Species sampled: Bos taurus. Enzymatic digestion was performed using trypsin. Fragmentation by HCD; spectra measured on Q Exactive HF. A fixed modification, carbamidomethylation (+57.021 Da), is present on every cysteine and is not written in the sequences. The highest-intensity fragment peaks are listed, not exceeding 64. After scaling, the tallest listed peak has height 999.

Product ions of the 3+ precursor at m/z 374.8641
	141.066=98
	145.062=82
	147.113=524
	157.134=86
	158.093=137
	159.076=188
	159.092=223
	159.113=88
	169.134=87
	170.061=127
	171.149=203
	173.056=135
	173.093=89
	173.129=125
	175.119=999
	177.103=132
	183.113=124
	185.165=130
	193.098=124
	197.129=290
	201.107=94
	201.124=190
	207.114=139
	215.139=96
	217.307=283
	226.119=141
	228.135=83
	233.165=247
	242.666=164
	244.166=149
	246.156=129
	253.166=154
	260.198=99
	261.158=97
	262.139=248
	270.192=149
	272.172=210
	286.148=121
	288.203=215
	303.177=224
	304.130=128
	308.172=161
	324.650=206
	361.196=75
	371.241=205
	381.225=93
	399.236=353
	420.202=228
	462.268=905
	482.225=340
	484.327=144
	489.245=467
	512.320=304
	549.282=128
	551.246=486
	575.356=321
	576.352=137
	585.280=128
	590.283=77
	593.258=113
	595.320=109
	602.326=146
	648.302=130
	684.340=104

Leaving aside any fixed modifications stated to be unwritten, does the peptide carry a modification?
No, there is none to report.

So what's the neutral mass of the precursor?
Neutral mass = 3 × (m/z − 1.00728) = 1121.570 Da.

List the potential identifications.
{"LRELEGYDK": "99%"}

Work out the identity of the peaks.
147.11: y1
262.14: y2
482.23: y4
270.19: b2
399.24: b3
512.32: b4
593.26: y5-H2O
253.17: b2-NH3
381.23: b3-H2O
371.24: a3
484.33: a4

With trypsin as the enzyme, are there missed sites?
No cut occurred after R2, so the count is 1.

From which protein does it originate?
Leucine-rich repeat-containing protein 57 (LRRC57, A0AAF6DM03), residues 262 to 270.